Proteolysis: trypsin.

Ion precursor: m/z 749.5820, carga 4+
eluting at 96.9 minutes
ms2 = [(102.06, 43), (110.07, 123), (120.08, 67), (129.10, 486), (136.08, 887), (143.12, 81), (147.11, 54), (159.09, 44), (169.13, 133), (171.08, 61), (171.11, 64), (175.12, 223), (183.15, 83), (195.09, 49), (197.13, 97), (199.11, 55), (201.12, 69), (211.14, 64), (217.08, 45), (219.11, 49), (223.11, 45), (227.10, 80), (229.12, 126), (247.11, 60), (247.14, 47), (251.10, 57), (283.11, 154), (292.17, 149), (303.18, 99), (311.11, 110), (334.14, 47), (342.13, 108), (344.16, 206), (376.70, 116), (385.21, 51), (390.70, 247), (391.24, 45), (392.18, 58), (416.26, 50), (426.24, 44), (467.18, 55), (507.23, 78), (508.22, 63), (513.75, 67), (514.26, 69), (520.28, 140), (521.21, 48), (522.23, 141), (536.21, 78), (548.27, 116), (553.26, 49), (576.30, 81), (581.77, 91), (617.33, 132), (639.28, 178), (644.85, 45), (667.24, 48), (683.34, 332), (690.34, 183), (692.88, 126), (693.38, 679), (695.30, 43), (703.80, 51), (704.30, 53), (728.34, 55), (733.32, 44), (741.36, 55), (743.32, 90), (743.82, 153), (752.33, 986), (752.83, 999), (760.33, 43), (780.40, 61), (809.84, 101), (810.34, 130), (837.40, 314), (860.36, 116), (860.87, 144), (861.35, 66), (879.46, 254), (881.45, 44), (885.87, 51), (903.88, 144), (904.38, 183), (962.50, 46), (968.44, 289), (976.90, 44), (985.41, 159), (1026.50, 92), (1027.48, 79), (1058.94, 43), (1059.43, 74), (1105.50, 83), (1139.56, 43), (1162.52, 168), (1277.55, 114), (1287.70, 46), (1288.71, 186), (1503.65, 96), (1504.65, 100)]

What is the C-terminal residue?
Arginine, i.e. R.

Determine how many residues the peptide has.
Peptide length = 24 residues.

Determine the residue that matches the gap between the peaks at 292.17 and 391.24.
That is a gap of 99.07, so it matches valine (V) (residue mass 99.07).

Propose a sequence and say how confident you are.
YKVEYPVM[Oxidation]YSTDPEN[Deamidated]GHMFNC[Carbamidomethyl]IQR
Posterior probability: 99%

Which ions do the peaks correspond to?
y1: 175.12
y2: 303.18
y3: 416.26
y4: 576.30
y5: 690.34
y6: 837.40
y7: 968.44
y8: 1105.50
y8^2+: 553.26
y9: 1162.52
y9^2+: 581.77
y10: 1277.55
y10^2+: 639.28
y11^2+: 703.80
y12: 1503.65
y12^2+: 752.33
y13^2+: 809.84
y14^2+: 860.36
y15^2+: 903.88
y16^2+: 985.41
y17^2+: 1058.94
b2: 292.17
b3: 391.24
b4: 520.28
b5: 683.34
b6: 780.40
b6^2+: 390.70
b7: 879.46
b8: 1026.50
b8^2+: 513.75
y12-H2O^2+: 743.32
y12-NH3^2+: 743.82
y16-NH3^2+: 976.90
b8-CH4SO: 962.50
internal-PV-CO: 169.13
internal-GH: 195.09
internal-PV: 197.13
internal-PE-CO: 199.11
internal-VE-CO: 201.12
internal-TD: 217.08
internal-VM[Oxidation]-CO: 219.11
internal-YS-CO: 223.11
internal-PE: 227.10
internal-VE: 229.12
internal-VM[Oxidation]: 247.11
internal-YS: 251.10
internal-M[Oxidation]Y-CO: 283.11
internal-M[Oxidation]Y: 311.11
internal-DPE: 342.13
internal-PVM[Oxidation]: 344.16
internal-VEY: 392.18
internal-YSTD: 467.18
internal-YPVM[Oxidation]: 507.23
internal-PEN[Deamidated]GH: 536.21
imm E: 102.06
imm H: 110.07
imm F: 120.08
imm Y: 136.08
b8^2+ 13C: 514.26
y12^2+ 13C: 752.83
y13^2+ 13C: 810.34
y14^2+ 13C: 860.87
y15^2+ 13C: 904.38
y17^2+ 13C: 1059.43
y12 13C: 1504.65

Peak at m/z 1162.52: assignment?
Peak at m/z 1162.52, assigned y9: the last 9 residues (GHMFNCIQR), charge 1+.